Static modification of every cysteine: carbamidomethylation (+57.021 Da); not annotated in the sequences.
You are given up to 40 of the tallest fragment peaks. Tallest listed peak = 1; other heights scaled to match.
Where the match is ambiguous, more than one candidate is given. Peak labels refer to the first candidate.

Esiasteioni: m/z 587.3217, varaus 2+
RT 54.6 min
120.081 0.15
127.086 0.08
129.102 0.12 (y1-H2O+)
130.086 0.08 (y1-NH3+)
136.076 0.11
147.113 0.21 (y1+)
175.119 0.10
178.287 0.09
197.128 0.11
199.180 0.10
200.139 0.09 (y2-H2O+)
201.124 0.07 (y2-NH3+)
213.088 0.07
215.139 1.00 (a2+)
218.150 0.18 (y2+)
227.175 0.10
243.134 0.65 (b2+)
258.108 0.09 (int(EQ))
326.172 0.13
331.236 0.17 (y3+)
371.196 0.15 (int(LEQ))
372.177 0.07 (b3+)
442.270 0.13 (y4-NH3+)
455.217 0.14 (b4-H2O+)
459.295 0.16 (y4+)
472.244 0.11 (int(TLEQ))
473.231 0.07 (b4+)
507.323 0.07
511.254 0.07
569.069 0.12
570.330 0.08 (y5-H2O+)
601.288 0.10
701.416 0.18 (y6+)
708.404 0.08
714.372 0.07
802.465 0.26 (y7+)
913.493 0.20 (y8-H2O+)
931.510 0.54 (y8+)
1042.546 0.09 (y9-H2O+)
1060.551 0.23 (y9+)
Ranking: {"LEETLEQLAK": 0.80, "LEETIEQLAK": 0.20}
Precursor neutral mass: 1172.629 Da

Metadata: The sample originates from Homo sapiens. Conditions of this sample: strain: OSU-CLL; material: cells; treatment: alkyne-tagged analog 19; time: 2 h; extract: click-chemistry biotin azide streptavidin pull-down, tryptic digest. The peptides result from digestion with trypsin. Setup: Orbitrap Fusion Lumos, HCD.